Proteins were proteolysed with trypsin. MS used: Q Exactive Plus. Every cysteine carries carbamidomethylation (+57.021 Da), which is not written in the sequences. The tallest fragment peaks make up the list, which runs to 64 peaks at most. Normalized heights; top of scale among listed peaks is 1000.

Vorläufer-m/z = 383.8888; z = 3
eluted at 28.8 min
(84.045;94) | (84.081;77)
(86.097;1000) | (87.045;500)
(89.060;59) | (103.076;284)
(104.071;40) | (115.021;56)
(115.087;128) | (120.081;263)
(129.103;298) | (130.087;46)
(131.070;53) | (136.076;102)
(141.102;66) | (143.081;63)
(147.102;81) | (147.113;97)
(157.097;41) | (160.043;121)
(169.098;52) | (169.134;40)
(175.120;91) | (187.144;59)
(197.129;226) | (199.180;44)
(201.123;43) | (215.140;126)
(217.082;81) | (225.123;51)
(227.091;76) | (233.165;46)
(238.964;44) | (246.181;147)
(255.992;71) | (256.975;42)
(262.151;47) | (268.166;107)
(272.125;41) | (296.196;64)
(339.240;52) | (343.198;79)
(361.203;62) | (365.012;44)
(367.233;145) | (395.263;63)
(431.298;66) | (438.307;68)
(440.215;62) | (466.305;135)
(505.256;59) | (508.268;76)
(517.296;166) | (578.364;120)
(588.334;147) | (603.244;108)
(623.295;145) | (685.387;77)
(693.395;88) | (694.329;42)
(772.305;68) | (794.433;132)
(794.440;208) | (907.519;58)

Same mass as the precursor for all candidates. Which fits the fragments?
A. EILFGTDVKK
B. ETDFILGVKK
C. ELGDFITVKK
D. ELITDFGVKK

It's D: ELITDFGVKK. The b and y ions that match come to 3 for A, 2 for B, 2 for C and 6 for D.

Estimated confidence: confident
Annotation: 147.113 = y1; 431.298 = y4; 578.364 = y5; 693.395 = y6; 794.440 = y7; 907.519 = y8; 129.103 = y1-H2O; 130.087 = y1-NH3; 225.123 = b2-H2O; 215.140 = a2; 84.045 = Imm-E-H2O; 84.081 = Imm-K-NH3; 86.097 = Imm-L/I; 120.081 = Imm-F